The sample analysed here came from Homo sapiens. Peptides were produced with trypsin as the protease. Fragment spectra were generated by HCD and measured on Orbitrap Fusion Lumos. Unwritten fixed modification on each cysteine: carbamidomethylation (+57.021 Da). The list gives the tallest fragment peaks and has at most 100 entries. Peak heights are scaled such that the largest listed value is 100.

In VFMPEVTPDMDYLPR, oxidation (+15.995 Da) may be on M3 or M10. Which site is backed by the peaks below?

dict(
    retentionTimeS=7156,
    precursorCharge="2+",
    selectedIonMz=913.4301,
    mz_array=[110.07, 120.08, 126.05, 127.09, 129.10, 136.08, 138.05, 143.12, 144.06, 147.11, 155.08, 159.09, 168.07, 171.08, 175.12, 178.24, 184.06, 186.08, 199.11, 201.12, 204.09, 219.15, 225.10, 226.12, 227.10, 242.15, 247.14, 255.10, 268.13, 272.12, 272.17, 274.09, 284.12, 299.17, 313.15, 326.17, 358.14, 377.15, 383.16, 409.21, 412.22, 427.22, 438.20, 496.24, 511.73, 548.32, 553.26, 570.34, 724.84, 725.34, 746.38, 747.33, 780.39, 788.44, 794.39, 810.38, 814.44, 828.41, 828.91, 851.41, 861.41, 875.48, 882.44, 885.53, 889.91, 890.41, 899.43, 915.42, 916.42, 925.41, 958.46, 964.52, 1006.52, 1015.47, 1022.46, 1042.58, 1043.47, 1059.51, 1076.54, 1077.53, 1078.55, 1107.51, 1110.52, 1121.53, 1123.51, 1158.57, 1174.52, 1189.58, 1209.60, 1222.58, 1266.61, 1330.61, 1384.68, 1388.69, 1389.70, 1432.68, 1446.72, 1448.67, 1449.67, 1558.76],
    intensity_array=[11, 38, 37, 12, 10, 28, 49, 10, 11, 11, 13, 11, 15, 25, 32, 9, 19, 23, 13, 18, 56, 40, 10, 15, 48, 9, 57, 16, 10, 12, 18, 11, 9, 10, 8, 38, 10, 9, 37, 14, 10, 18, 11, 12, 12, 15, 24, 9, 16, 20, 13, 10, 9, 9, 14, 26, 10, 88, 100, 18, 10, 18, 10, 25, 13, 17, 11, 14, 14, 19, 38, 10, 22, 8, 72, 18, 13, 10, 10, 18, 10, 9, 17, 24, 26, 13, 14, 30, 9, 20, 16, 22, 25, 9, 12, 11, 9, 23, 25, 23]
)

M10 is the site: VFMPEVTPDM(ox)DYLPR. Putting the modification on M10 matches y6 at 810.38, y8 at 1022.46 and y9 at 1123.51; putting it on M3 does not.

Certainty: 0.98
Peak assignments: y8 = 1022.46; b2 = 247.14; a2 = 219.15; y8-CH4SO = 958.46; imm. F = 120.08; internal-PEV = 326.17; y1 = 175.12; imm. Y = 136.08; y9 = 1123.51; y6 = 810.38; y12-CH4SO = 1384.68; y12 isotope = 1449.67; y12 = 1448.67; y10 = 1222.58; y12++ isotope = 725.34; y7 = 925.41; y2 = 272.17; internal-PEVT = 427.22; y12++ = 724.84; y4 = 548.32; y10-CH4SO = 1158.57; y6-CH4SO = 746.38; y8++ = 511.73; y7-CH4SO = 861.41; y9-CH4SO = 1059.51; internal-MPE = 358.14